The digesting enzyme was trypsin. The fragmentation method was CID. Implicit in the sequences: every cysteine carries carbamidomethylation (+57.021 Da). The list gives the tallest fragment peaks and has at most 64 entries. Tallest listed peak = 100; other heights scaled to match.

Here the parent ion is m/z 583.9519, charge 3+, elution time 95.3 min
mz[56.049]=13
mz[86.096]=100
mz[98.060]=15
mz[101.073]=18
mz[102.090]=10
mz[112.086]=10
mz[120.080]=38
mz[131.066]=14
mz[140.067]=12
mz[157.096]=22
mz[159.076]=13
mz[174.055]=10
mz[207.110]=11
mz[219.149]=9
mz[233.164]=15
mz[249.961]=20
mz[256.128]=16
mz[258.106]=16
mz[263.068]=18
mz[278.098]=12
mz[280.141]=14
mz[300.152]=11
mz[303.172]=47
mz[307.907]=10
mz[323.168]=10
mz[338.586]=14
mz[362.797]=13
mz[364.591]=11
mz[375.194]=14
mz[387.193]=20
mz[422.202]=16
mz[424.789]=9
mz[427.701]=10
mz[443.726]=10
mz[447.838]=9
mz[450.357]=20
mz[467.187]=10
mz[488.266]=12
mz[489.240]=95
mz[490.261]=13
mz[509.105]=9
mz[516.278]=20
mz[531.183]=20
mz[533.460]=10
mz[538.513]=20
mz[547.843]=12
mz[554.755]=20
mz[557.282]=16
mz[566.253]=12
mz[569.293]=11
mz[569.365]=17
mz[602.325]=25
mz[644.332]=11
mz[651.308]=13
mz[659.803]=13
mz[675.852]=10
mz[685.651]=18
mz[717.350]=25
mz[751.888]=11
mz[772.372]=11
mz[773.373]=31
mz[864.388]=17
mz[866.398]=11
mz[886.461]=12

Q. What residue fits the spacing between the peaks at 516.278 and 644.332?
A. The match is glutamine (Q): gap 128.054, residue mass 128.059.

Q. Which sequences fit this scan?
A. SPAFLQELM(+15.99)DLGEQR [firm]

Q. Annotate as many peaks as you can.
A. 86.096: immonium L/I; 112.086: immonium R-NH3; 120.080: immonium F; 157.096: a2; 256.128: b3; 258.106: internal QE; 263.068: internal M(+15.99)D; 300.152: internal LGE; 303.172: y2; 489.240: y4; 516.278: b5; 602.325: y5; 644.332: b6; 717.350: y6; 773.373: b7; 864.388: y7; 886.461: b8